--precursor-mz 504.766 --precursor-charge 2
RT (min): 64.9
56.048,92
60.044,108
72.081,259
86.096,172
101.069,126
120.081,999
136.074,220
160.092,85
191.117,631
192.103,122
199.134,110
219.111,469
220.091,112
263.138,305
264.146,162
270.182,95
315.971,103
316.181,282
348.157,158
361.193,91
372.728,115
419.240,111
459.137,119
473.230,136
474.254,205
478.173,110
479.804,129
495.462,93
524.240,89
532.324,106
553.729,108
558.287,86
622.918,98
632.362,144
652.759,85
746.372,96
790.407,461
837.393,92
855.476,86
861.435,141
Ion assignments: 263.14 is y2 +PF, 419.24 is y3 +R, 532.32 is y4 +L, 790.41 is y6 +EE, 861.44 is y7 +A, 219.11 is b2 +FA, 348.16 is b3 +E, 746.37 is b6 +ELR, 191.12 is a2, 86.10 is imm L/I, 120.08 is imm F
Candidate: FAEELRPF (firm, 99%)
Mods: none
Monoisotopic mass: 1007.5076 Da
Explained intensity: 50%
Backbone bonds with an ion: 6 of 7
Source protein: Glutamate dehydrogenase (gdhA1, I3R4R3)
Precursor neutral mass: 1007.517 Da

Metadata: Sample from Haloferax mediterranei ATCC 33500. Sample conditions: strain: R-4 (ATCC 33500); material: membrane fraction (detergent micelles); genotype: wild type; treatment: anaerobic with 50 mM nitrate (denitrifying); time: 6 days anaerobic incubation; medium: 20% salt water with 0.5% yeast extract; extract: Triton X-100 solubilised membrane proteins; method: reversed-phase peptide LC, positive ESI QTOF, Auto MS/MS. The protease used was trypsin. The technique used to fragment the peptides was CID.